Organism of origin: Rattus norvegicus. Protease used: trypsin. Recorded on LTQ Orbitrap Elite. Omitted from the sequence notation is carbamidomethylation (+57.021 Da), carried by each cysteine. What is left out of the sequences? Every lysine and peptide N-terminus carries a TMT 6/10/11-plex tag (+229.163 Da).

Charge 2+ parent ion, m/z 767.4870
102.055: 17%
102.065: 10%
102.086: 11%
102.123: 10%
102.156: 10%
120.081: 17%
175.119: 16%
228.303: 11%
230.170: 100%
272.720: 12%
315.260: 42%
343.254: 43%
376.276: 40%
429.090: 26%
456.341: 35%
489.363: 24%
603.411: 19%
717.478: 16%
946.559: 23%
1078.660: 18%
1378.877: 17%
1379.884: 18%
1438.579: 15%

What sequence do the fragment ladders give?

The precursor ion at m/z 767.4870 carries charge 2+, so its neutral mass is 1532.959 Da.

y ladder (C-terminus first), start = water + proton (19.018):
y1 376.276: +357.258 = K(+229.16)
y2 489.363: +113.087 = L/I
y4 717.478: +228.115 = a mass that would fit D + L/I, or E + V
y? 1078.660: +361.182 = an unresolved gap
Beyond the last y ion, up to the whole peptide (MH+): 455.31 = an unresolved gap

Series: b; read from: N-terminus; start: a proton (1.007):
b1 343.254: +342.247 = L/I with the terminal +229.16
b2 456.341: +113.087 = L/I
b3 603.411: +147.070 = F
b? 946.559: +343.148 = an unresolved gap
How far from the last b ion to MH+ minus water? 569.40 = an unresolved gap

The complement of y 717.478 lies 214.09 from b 603.411: a mass that would fit D + V
The complement of y 717.478 lies 129.06 from b 946.559: E
The complement of y 489.363 lies 99.05 from b 946.559: V

So far the sequence reads LLF[gap 214.09]EVLK, with masses in place of the unread parts. Read L as L or I.

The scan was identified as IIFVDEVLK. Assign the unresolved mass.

- VD: calculated 214.095, observed 214.09
The whole peptide comes to 1532.958 Da, against 1532.959 measured.

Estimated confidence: 99%
Annotation: y1+ +K = 376.276, y2+ +L = 489.363, y4+ +EV = 717.478, y7+ +FVD = 1078.660, b1+ +I = 343.254, b2+ +I = 456.341, b3+ +F = 603.411, b6+ +VDE = 946.559, a1+ = 315.260, imm E = 102.055, imm F = 120.081, whole tag = 230.170